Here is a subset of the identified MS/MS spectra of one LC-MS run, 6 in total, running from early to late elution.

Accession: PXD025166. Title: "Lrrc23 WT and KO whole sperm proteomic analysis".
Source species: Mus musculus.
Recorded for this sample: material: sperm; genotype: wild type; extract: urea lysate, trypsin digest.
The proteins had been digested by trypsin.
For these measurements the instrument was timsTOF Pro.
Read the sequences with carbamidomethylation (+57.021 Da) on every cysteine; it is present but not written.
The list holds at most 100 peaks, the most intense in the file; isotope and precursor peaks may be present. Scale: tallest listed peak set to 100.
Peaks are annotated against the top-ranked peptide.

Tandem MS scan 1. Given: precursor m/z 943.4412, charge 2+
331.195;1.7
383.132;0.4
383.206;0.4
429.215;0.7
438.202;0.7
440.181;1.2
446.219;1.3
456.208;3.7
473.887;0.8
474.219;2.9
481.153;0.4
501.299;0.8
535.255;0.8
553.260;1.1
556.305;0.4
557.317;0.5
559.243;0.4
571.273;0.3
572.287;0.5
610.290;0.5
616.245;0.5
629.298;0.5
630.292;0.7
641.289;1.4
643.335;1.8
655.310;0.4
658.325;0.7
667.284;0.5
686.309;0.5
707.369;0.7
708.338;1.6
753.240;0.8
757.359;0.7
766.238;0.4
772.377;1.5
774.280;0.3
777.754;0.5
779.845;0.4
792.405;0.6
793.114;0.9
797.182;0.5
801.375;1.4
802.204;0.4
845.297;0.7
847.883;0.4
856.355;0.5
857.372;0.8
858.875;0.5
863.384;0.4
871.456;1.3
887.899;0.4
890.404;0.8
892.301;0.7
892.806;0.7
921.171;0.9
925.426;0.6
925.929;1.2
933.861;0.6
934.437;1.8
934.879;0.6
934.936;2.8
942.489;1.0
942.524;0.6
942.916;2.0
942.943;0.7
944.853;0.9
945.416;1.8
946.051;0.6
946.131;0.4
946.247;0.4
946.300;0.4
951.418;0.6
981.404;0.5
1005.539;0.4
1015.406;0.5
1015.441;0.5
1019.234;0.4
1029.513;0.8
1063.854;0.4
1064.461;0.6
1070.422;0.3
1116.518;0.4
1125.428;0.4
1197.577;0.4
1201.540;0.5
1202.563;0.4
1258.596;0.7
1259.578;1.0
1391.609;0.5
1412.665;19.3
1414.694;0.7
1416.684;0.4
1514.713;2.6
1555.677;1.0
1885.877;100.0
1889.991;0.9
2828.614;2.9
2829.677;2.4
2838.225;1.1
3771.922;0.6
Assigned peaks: y3 +PSK 331.195; y6 +GPA 556.305; y7 +S 643.335; y8 +E 772.377; y9 +V 871.456; y11 +SA 1029.513; y14 +GGD 1258.596; y16 +PG 1412.665; y17++ +T 757.359; b5 474.219; b6 +P 571.273; b10 857.372; b12 +SA 1015.441; b18 1555.677; b5-H2O 456.208; b6-H2O 553.260; a5 446.219; p-H2O++ 934.437; p-NH3++ 934.936
Candidate peptides:
1. LGDSTPGGGDSAVESGPAPSK 0.90
Precursor mass error: -1.2 ppm | Bond coverage: 10 of 20 | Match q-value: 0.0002 | Neutral mass: 1884.868 Da

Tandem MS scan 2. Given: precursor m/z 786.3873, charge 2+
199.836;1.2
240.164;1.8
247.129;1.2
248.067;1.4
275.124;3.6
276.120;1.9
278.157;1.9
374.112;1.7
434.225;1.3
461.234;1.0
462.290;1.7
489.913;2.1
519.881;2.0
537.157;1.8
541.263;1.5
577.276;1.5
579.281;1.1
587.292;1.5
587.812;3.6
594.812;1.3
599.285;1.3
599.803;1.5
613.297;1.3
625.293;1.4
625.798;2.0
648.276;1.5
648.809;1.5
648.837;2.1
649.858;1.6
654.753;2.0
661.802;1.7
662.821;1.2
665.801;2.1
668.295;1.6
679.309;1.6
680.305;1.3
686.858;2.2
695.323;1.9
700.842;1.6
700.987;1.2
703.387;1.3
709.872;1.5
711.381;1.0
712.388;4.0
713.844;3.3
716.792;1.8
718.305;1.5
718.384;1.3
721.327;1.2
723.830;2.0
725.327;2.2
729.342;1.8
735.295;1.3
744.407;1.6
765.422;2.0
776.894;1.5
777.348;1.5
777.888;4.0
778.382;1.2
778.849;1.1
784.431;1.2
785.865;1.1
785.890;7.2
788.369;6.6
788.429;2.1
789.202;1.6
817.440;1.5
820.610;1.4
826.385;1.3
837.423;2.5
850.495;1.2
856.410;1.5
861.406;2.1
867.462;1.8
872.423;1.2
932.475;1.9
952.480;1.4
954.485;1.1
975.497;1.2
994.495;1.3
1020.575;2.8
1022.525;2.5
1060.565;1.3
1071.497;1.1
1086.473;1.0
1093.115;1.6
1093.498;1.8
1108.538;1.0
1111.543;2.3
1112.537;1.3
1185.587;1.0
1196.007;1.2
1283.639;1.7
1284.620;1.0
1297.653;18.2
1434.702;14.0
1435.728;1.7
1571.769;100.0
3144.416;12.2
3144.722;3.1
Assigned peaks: y4 461.234; y6 +HI 711.381; y11 1297.653; y12 +H 1434.702; b2 +HH 275.124; b7 861.406; b9 +HI 1111.543; b10++ +N 613.297; b11++ +A 648.809; b6-NH3 729.342; a2 247.129; p-NH3++ 777.888; p 1571.769; p-NH3++ iso1 778.382; b9 iso1 1112.537
Candidate peptides:
1. HHPNFLDHINAEK 0.98
Precursor mass error: -2.6 ppm | Bond coverage: 6 of 12 | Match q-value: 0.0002 | Neutral mass: 1570.760 Da

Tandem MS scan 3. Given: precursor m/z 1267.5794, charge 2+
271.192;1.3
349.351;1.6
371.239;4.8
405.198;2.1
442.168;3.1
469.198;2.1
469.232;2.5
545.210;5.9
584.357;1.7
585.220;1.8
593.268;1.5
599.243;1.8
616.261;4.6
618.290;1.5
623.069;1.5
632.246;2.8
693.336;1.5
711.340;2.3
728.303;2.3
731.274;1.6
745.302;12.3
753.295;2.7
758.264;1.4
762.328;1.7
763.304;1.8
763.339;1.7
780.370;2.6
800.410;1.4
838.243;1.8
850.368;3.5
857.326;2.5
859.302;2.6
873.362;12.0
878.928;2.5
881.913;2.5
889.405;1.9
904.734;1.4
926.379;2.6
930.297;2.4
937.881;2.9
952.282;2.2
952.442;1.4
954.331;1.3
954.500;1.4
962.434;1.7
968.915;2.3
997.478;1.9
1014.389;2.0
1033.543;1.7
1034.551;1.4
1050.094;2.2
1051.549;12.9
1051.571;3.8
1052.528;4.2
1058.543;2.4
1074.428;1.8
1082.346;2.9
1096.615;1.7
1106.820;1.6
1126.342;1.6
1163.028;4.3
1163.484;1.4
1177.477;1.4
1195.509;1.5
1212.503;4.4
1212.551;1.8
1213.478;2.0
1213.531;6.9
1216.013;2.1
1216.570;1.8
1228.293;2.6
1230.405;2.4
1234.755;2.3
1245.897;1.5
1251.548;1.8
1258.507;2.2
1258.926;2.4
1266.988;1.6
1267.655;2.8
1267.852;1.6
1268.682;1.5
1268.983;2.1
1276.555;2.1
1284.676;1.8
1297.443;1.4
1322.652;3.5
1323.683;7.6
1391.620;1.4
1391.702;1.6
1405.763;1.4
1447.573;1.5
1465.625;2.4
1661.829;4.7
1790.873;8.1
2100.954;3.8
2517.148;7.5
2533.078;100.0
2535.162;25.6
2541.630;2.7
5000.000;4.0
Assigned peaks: y3 +VPR 371.239; y5 +NV 584.357; y7 +SE 800.410; y9 +PG 954.500; y10 +P 1051.549; y13 +PSS 1322.652; y16 +PNQ 1661.829; b5 545.210; b6 +A 616.261; b7 +E 745.302; b8 +Q 873.362; b11 +PNQ 1212.503; y10-H2O 1033.543; y20-NH3 2100.954; b11-NH3 1195.509; b14-H2O 1465.625; y10-H2O iso1 1034.551
Candidate peptides:
1. [Acetyl]-ASSEQAEQPNQPSSPPGSENVVPR 0.99
Precursor mass error: -9.4 ppm | Bond coverage: 10 of 23 | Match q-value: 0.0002 | Neutral mass: 2533.144 Da

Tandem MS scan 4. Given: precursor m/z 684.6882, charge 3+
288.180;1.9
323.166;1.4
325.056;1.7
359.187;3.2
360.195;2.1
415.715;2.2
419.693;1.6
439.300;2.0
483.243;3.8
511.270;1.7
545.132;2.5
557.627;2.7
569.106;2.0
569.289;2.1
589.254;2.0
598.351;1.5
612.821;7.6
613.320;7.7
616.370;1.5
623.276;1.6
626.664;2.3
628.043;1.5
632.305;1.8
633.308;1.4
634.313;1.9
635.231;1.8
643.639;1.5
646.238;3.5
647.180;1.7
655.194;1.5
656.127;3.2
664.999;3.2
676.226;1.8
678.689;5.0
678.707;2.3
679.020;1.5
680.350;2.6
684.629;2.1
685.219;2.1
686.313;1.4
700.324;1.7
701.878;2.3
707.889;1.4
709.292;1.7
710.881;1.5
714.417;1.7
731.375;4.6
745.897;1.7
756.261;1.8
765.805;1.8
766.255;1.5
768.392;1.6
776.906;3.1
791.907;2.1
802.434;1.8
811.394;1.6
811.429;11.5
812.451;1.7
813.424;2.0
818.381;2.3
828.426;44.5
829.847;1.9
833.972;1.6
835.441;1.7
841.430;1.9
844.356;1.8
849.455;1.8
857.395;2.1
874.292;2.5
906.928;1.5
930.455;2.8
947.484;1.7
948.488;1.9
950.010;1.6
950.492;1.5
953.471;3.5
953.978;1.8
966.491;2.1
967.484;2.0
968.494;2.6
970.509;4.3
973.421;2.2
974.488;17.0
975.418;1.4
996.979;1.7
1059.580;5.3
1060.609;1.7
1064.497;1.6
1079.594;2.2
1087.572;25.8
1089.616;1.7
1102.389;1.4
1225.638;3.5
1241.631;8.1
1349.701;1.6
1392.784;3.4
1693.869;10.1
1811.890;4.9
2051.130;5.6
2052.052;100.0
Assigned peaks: y3 +PDK 359.187; y5 +CL 632.305; y6 +V 731.375; y7 +P 828.426; y8++ +H 483.243; y10 +YI 1241.631; y16++ 948.488; b7 811.429; b8 +Y 974.488; b9 +I 1087.572; b10++ +H 612.821; b12++ +PV 710.881; b14 +CL 1693.869; b16++ +PD 953.471; y7-NH3 811.394; y8-H2O 947.484; b12-H2O++ 701.878; a9 1059.580; p-H2O+++ 678.689; p 2052.052; b10++ iso1 613.320; y5 iso1 633.308; p-H2O+++ iso1 679.020; b16++ iso1 953.978
Candidate peptides:
1. RPIELSDYIHPVCLPDK 0.99
Precursor mass error: -4.0 ppm | Bond coverage: 9 of 16 | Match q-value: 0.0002 | Neutral mass: 2051.043 Da

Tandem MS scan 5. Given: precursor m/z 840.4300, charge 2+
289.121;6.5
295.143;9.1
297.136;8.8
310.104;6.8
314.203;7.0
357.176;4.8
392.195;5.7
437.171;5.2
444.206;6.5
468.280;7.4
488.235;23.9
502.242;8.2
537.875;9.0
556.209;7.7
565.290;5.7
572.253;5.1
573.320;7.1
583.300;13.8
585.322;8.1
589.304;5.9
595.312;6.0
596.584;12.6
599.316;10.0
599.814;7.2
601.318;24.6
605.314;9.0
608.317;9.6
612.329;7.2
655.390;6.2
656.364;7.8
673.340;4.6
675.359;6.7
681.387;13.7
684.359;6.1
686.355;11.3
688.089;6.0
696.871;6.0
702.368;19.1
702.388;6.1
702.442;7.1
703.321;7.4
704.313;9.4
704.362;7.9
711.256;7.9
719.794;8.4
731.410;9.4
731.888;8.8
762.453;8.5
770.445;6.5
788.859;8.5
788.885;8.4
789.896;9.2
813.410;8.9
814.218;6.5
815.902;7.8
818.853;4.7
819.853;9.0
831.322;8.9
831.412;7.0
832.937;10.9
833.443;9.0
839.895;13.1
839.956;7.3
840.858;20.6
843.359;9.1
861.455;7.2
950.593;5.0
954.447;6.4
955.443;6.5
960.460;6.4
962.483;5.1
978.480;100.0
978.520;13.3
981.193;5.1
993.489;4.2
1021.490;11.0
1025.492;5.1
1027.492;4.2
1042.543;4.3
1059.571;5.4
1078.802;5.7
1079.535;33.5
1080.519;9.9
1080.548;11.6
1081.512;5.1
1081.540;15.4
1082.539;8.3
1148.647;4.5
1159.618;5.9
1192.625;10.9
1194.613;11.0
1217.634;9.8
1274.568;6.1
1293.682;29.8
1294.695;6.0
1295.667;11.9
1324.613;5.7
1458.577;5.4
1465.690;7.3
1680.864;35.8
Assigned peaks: y5 605.314; y8 +PFE 978.480; y9 +T 1079.535; y10 +L 1192.625; y11 +T 1293.682; y12++ +V 696.871; b5 488.235; b6 +L 601.318; b7 +T 702.368; y8-H2O 960.460; b6-H2O 583.300; b7-H2O 684.359; a6 573.320; p-H2O++ 831.412; y11 iso1 1294.695
Candidate peptides:
1. DTAVTLTPFEDTLTR 0.90
Precursor mass error: +2.4 ppm | Bond coverage: 6 of 14 | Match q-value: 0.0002 | Neutral mass: 1678.845 Da

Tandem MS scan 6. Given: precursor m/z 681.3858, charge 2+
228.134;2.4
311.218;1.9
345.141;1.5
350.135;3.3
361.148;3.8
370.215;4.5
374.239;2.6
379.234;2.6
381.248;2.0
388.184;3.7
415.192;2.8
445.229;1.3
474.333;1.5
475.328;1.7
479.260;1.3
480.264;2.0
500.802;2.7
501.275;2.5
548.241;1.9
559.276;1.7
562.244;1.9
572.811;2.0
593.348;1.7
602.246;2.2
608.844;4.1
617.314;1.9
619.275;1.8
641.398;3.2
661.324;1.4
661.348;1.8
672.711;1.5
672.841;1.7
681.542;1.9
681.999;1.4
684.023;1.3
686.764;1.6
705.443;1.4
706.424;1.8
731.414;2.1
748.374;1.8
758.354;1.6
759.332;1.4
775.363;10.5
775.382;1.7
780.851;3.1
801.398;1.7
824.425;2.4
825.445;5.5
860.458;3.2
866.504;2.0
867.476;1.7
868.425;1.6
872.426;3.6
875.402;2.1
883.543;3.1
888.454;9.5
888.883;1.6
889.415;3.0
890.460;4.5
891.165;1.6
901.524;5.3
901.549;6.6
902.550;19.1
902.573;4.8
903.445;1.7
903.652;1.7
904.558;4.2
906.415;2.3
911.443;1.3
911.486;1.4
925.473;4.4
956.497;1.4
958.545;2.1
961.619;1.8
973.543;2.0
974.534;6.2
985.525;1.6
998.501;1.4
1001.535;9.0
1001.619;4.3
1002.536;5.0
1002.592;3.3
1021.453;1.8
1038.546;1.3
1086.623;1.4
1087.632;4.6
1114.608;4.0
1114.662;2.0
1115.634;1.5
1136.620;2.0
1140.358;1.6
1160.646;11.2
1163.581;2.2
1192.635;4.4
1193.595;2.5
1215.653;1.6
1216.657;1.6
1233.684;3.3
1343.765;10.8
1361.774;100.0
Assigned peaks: y4 474.333; y8 961.619; b4 548.241; b5 +L 661.324; b6 +N 775.382; b6++ 388.184; b7 +L 888.454; b8 +L 1001.535; b8++ 501.275; b9 +L 1114.608; b10 +T 1215.653; b6-NH3 758.354; a7 860.458; a8 973.543; a9 1086.623; p 1361.774; b8 iso1 1002.536; b10 iso1 1216.657
Candidate peptides:
1. REDFLNLLLTK 0.90
Precursor mass error: -10.6 ppm | Bond coverage: 8 of 10 | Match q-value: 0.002 | Neutral mass: 1360.757 Da